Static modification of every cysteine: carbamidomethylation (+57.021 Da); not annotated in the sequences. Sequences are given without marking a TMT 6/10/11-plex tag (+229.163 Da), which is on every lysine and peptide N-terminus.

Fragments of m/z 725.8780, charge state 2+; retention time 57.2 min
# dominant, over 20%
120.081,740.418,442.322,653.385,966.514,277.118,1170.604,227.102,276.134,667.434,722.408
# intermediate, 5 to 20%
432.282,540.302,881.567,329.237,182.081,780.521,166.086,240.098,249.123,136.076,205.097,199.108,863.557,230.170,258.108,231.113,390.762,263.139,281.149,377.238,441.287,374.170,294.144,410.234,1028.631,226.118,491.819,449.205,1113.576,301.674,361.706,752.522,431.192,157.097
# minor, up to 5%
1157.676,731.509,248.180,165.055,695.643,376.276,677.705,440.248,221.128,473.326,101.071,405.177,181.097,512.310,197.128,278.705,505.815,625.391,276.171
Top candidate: FYISPEFGVY
Estimated confidence: 99%
Not ruled out: n/a
Modified residues: only the fixed ones | Monoisotopic mass: 1449.7383 Da | Mass error: +2.2 ppm | Bonds covered: 8 of 9 | From protein: Porin family protein (DQK91_12955, A0A6P1ZGC4) | Taxon: Oceanidesulfovibrio marinus | Peptide ends: one end was not made by the enzyme | Stretches of unproven order: P5-E6
Marked peaks: 182.081 = y1, 281.149 = y2, 377.238 = b1, 540.302 = b2, 653.385 = b3, 740.418 = b4, 966.514 = b6, 1113.576 = b7, 1170.604 = b8, 263.139 = y2-H2O, 722.408 = b4-H2O, 512.310 = a2, 625.391 = a3, 157.097 = int GV, 199.108 = int PE-CO, 205.097 = int FG, 227.102 = int PE, 249.123 = int EF-CO, 277.118 = int EF, 374.170 = int PEF, 431.192 = int PEFG, 120.081 = immonium F, 136.076 = immonium Y, 230.170 = intact tag

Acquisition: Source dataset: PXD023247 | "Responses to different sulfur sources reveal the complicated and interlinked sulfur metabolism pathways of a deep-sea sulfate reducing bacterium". The sample originates from Oceanidesulfovibrio marinus. Conditions of this sample: run type: fraction series; strain: CS1; material: cells. Enzyme used for proteolysis: trypsin. Spectra from Q Exactive Plus, fragmentation method HCD.